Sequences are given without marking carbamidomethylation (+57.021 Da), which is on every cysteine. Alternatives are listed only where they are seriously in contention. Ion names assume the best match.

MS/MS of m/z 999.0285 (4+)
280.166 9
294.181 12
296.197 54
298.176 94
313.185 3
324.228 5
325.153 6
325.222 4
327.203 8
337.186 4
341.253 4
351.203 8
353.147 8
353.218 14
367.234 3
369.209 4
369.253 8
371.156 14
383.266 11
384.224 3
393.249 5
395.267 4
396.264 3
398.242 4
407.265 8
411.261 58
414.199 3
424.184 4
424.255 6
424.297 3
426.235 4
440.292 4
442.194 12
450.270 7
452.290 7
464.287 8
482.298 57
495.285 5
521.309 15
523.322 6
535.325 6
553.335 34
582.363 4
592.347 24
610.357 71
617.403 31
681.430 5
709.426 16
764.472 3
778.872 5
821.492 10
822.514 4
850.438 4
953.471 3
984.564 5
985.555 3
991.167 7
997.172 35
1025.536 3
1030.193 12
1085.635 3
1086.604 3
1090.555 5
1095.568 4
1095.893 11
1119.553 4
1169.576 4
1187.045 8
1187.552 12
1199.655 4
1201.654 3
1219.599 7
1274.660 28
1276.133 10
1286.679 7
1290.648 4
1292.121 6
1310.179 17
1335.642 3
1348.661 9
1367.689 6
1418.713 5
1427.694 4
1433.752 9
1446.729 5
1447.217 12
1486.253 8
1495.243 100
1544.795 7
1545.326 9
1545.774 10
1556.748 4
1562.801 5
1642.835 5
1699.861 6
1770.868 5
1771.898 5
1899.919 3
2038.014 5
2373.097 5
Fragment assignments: 294.181 is y2 +FK, 407.265 is y3 +I, 617.403 is y5 +PI, 764.472 is y6 +F, 821.492 is y7 +G, 984.564 is y8 +Y, 1199.655 is y10 +NT, 1286.679 is y11 +S, 1433.752 is y12 +F, 1562.801 is y13 +E, 1699.861 is y14 +H, 850.438 is y14^2, 1770.868 is y15 +A, 1899.919 is y16 +E, 1169.576 is y20^2, 1274.660 is y22^2 +PI, 1310.179 is y23^2 +A, 1367.689 is y24^2 +D, 1446.729 is y26^2 +GT, 1495.243 is y27^2 +P, 997.172 is y27^3, 1544.795 is y28^2 +V, 1030.193 is y28^3, 1642.835 is y30^2 +PV, 1095.568 is y30^3, 298.176 is b3 +(+42.01)-AIA, 411.261 is b4 +I, 482.298 is b5 +A, 553.335 is b6 +A, 610.357 is b7 +G, 709.426 is b8 +V, 1545.774 is y13-17, 1486.253 is y27-18^2, 280.166 is b3-18, 393.249 is b4-18, 464.287 is b5-18, 535.325 is b6-18, 592.347 is b7-18, 383.266 is a4, 582.363 is a7, 681.430 is a8, 296.197 is internal-VPV, 313.185 is internal-IAAG, 324.228 is internal-PII, 327.203 is internal-AIAA, 353.218 is internal-GVPV, 369.253 is internal-IAIA, 371.156 is internal-PGTD, 395.267 is internal-VPVV, 442.194 is internal-PGTDA, 450.270 is internal-PVVPG, 1095.893 is y30^3+i
Peptide call: (+42.01)-AIAIAAGVPVVPGTDAPITSLHEAHEFSNTYGFPIIFK (confidence 90%)
Intensity explained: 78%
Cleavages seen: 26 of 37
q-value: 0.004
Protein: Pyruvate carboxylase, mitochondrial (PC, P11498)
Protein positions: 157-194
Measured neutral mass: 3992.085 Da

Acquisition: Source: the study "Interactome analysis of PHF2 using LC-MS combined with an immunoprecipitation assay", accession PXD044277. Derived from Homo sapiens. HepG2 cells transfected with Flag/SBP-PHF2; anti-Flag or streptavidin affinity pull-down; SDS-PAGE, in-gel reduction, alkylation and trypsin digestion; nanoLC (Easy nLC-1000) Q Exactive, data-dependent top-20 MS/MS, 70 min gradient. Recorded for this sample: strain: HepG2; material: cells; genotype: overexpression of Flag/SBP-tagged PHF2; extract: streptavidin affinity pull-down; treatment: bait: Flag/SBP-PHF2. Protein cleavage by trypsin. Measured on Q Exactive (HCD).